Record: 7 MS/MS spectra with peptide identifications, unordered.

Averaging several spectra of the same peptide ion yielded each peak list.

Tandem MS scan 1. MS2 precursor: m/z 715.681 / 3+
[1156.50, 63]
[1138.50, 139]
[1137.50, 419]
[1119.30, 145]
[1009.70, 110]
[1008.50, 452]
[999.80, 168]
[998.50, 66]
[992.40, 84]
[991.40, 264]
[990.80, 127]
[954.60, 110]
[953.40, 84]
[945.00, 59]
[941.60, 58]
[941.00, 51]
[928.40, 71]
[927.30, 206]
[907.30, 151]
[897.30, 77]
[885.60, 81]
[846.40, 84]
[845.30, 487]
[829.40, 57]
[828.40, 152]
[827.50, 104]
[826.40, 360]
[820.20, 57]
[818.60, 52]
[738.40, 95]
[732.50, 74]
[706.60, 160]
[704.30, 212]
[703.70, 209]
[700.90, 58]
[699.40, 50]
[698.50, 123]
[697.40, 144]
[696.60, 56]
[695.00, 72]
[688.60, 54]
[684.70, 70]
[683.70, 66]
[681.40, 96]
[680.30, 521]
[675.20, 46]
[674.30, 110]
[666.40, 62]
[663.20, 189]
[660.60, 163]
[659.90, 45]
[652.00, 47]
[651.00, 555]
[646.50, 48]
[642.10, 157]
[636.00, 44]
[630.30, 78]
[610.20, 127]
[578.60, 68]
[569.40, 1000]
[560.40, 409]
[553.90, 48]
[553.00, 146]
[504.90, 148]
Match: FVDNQQIYPLTYDNTWK (90%)
Assigned peaks:
y5+	663.20
y6+	826.40
y7+	927.30
y9+	1137.50
y9++	569.40
y10++	651.00
b7+	845.30
b8+	1008.50
b8++	504.90
b10++	610.20
b11++	660.60
y9-H2O++	560.40
b7-NH3+	828.40
a6+	704.30
b16++ or y16++	999.80
y6+ iso1	827.50
b7-NH3+ iso1	829.40
b7+ iso1	846.40
y7+ iso1	928.40
y9+ iso1	1138.50

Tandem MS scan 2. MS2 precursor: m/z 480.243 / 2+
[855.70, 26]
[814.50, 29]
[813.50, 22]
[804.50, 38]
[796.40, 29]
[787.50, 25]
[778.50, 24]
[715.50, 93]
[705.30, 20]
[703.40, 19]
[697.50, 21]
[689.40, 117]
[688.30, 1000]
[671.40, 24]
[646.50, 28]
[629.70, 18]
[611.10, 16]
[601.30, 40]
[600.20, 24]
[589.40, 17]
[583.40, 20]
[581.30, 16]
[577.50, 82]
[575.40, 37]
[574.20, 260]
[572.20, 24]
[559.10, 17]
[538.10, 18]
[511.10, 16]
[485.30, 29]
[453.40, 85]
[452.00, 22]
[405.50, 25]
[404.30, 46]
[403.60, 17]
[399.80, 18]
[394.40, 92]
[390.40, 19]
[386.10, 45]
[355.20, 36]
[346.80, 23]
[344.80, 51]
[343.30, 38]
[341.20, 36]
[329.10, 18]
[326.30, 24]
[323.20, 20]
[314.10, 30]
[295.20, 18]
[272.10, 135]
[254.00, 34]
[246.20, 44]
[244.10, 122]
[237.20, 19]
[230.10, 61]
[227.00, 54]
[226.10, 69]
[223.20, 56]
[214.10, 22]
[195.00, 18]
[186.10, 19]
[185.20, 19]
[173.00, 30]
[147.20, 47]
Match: DGVNVDNVK (99%)
Assigned peaks:
y1+	147.20
y2+	246.20
y5+	574.20
y6+	688.30
y7+	787.50
y7++	394.40
b2+	173.00
b3+	272.10
b4+	386.10
b5+	485.30
b6+	600.20
b3-H2O+	254.00
b8-NH3+	796.40
a3+	244.10
a6+	572.20
y6+ iso1	689.40

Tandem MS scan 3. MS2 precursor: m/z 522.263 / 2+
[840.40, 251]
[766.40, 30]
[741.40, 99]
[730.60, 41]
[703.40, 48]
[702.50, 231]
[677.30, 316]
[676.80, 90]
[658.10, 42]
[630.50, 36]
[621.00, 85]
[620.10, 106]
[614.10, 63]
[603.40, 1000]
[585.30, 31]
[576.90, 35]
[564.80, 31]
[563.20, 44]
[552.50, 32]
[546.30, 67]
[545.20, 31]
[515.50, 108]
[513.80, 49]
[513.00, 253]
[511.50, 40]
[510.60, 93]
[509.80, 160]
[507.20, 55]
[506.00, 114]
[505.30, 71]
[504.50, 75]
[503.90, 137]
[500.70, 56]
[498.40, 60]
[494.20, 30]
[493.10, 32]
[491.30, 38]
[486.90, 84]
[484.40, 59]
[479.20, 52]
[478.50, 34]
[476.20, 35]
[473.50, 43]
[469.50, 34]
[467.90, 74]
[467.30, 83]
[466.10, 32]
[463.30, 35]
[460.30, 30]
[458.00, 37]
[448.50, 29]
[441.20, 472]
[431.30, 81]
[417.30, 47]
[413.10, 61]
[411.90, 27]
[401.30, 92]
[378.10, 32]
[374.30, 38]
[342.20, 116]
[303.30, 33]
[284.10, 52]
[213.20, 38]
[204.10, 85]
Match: C[Pyro-carbamidomethyl]VVVGDGAVGK (99%)
Assigned peaks:
y2+	204.10
y3+	303.30
y4+	374.30
y5+	431.30
y6+	546.30
y7+	603.40
y8+	702.50
y9++	401.30
b3+	342.20
b4+	441.20
b5+	498.40
b8+	741.40
b9+	840.40
y8+ iso1	703.40

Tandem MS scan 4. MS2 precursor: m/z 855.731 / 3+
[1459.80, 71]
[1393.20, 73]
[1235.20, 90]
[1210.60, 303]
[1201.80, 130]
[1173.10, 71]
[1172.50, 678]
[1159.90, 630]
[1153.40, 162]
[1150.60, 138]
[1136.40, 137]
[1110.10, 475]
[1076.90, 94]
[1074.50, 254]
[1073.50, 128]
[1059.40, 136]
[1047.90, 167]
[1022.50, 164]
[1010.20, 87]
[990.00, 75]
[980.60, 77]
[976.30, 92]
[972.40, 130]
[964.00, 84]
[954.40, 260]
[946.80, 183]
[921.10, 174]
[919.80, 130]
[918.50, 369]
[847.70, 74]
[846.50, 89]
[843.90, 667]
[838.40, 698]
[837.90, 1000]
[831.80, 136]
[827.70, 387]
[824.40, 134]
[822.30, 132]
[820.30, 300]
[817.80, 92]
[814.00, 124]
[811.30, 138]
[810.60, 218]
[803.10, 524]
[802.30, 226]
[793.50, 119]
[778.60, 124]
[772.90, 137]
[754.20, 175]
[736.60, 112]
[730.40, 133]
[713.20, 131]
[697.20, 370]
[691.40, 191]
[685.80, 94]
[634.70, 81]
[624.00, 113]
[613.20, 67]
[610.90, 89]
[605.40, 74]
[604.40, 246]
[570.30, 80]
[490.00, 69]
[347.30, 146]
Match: EENNTAAESLINQEETTSGEAVTK (90%)
Assigned peaks:
y3+	347.30
y6+	604.40
y7+	691.40
y10+	1022.50
y13++	697.20
y14++	754.20
y15++	810.60
y17++	918.50
y18++	954.40
b7+	730.40
b10+	1059.40
b11+	1172.50
b19++	1010.20
b20++	1074.50
b21++	1110.10
b22++	1159.90
y19-H2O++	980.60
b5-H2O+	570.30
b22-H2O++	1150.60
y6+ iso1	605.40

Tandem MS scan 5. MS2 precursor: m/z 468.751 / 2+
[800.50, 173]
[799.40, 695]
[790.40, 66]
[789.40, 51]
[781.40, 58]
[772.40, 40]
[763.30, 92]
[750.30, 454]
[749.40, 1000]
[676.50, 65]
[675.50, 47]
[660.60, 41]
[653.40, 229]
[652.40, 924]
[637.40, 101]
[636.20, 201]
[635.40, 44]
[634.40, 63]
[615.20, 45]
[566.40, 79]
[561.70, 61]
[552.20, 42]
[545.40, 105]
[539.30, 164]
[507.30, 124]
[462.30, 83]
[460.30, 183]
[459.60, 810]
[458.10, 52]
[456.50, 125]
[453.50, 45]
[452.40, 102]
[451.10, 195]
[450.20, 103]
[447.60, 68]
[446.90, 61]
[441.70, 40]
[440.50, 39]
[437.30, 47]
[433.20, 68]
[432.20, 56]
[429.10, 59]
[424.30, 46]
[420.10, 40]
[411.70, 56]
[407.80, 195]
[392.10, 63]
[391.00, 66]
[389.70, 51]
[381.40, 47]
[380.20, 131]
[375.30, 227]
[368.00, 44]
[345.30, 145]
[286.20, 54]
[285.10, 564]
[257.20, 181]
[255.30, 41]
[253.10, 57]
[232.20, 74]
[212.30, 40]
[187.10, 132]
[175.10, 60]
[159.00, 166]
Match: HFLFSGTK (99%)
Assigned peaks:
y5+	539.30
y6+	652.40
y7+	799.40
b2+	285.10
b4+	545.40
b6++	345.30
b7+	790.40
y4-NH3+	375.30
y6-H2O+	634.40
y7-H2O+	781.40
b3-H2O+	380.20
b7-H2O+	772.40
a2+	257.20
precursor-H2O++	459.60
b3-H2O+ iso1	381.40
y6+ iso1	653.40
y7+ iso1	800.50

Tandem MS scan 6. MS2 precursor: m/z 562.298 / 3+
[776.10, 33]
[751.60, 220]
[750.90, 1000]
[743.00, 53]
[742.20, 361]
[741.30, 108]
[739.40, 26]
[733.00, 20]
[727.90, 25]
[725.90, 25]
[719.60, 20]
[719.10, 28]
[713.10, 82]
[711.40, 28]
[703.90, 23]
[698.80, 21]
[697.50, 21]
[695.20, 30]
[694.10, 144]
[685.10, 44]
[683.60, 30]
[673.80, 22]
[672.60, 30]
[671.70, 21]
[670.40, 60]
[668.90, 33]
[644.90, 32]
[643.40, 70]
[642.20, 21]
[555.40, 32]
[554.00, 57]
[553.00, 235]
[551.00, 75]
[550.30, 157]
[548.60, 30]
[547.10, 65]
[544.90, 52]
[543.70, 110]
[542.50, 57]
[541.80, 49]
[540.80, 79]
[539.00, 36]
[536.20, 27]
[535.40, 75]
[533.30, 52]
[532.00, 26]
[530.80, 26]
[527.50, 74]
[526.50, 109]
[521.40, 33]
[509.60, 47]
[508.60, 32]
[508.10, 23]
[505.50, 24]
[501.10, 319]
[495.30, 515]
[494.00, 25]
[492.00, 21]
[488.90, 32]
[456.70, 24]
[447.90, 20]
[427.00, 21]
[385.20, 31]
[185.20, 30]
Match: AINTM[Oxidation]QGALVGTSHIR (90%)
Assigned peaks:
y6+	670.40
y13++	694.10
y14++	750.90
y14+++	501.10
b2+	185.20
y4-NH3+ or y14-H2O+++	495.30

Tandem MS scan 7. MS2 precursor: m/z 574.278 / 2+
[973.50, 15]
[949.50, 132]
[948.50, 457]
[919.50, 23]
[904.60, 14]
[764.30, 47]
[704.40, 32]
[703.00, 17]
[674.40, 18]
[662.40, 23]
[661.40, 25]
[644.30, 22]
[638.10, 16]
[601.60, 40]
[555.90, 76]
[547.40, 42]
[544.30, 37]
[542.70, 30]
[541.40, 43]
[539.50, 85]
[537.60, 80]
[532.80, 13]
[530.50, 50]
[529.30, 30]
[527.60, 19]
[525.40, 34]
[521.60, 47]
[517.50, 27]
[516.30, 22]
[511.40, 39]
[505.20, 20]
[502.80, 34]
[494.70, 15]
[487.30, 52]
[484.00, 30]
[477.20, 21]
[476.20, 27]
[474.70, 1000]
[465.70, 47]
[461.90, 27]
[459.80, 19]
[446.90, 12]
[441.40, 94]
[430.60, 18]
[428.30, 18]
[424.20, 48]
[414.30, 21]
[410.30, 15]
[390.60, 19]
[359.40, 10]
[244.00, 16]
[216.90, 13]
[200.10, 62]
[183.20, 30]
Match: AQPSYNPNTR (99%)
Assigned peaks:
y4+	487.30
y6+	764.30
y8+	948.50
y8++	474.70
b2+	200.10
b5+	547.40
b6+	661.40
b9+	973.50
b2-NH3+	183.20
b5-H2O+	529.30
b6-NH3+	644.30
y8+ iso1	949.50

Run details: The sample was obtained from Schizosaccharomyces pombe. MS2 fragmentation method: CID. Fragment m/z values are accurate only to about 0.5.